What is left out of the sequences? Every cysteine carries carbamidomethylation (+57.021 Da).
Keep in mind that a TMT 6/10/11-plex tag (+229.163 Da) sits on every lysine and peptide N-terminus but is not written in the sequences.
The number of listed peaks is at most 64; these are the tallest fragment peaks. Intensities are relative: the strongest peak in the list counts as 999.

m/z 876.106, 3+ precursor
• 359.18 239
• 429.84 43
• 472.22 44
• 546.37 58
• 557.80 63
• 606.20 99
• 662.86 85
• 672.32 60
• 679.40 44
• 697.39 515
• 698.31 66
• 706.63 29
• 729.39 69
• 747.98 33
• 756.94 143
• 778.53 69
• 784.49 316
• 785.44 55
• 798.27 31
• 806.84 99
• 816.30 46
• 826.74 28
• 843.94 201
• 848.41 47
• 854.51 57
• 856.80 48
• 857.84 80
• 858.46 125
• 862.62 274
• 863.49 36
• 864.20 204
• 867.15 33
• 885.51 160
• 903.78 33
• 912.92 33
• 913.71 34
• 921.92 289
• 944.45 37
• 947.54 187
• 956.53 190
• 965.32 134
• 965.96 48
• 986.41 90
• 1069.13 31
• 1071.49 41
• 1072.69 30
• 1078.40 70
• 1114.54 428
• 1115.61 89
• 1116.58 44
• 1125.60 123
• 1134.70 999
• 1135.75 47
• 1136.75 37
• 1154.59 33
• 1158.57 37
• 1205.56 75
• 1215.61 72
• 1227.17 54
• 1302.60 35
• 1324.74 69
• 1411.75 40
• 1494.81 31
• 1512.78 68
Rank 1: AEGGQGEQQPLSGSWTSPQLPSR
Estimated probability: 99%
Calculated monoisotopic mass: 2625.2986 Da; Matched intensity: 74%; Bonds covered: 15 of 22; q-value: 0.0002; Observed mass: 2625.296 Da; Stretches of unproven order: A1-Q5, P18-Q19, P21-R23
Ion assignments:
• 359.18 239 <y(3)>
• 429.84 43 <none>
• 472.22 44 <y(4)>
• 546.37 58 <none>
• 557.80 63 <none>
• 606.20 99 <b(10) 2+>
• 662.86 85 <b(11) 2+>
• 672.32 60 <b(5)>
• 679.40 44 <y(6)-H2O>
• 697.39 515 <y(6)>
• 698.31 66 <y(6) isotope>
• 706.63 29 <none>
• 729.39 69 <b(6)>
• 747.98 33 <none>
• 756.94 143 <y(14) 2+>
• 778.53 69 <b(14) 2+>
• 784.49 316 <y(7)>
• 785.44 55 <y(7) isotope>
• 798.27 31 <none>
• 806.84 99 <none>
• 816.30 46 <none>
• 826.74 28 <none>
• 843.94 201 <none>
• 848.41 47 <none>
• 854.51 57 <none>
• 856.80 48 <none>
• 857.84 80 <none>
• 858.46 125 <b(7)>
• 862.62 274 <b(15)-H2O 2+>
• 863.49 36 <none>
• 864.20 204 <none>
• 867.15 33 <none>
• 885.51 160 <y(8)>
• 903.78 33 <none>
• 912.92 33 <b(16)-H2O 2+>
• 913.71 34 <none>
• 921.92 289 <b(16) 2+>
• 944.45 37 <none>
• 947.54 187 <none>
• 956.53 190 <b(17)-H2O 2+>
• 965.32 134 <b(17) 2+>
• 965.96 48 <none>
• 986.41 90 <b(8)>
• 1069.13 31 <b(19)-H2O 2+>
• 1071.49 41 <y(9)>
• 1072.69 30 <y(9) isotope>
• 1078.40 70 <none>
• 1114.54 428 <b(9)>
• 1115.61 89 <b(9) isotope>
• 1116.58 44 <none>
• 1125.60 123 <b(20)-H2O 2+>
• 1134.70 999 <b(20) 2+>
• 1135.75 47 <none>
• 1136.75 37 <none>
• 1154.59 33 <y(22)-H2O 2+>
• 1158.57 37 <y(10)>
• 1205.56 75 <none>
• 1215.61 72 <y(11)>
• 1227.17 54 <none>
• 1302.60 35 <y(12)>
• 1324.74 69 <b(11)>
• 1411.75 40 <b(12)>
• 1494.81 31 <y(14)-H2O>
• 1512.78 68 <y(14)>

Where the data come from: The sample originates from Homo sapiens. The sample: fraction: 17. Digestion of the proteins employed trypsin. MS/MS on Orbitrap Fusion Lumos, fragmentation by CID. Low-resolution MS/MS; allow 0.5 m/z on fragment masses.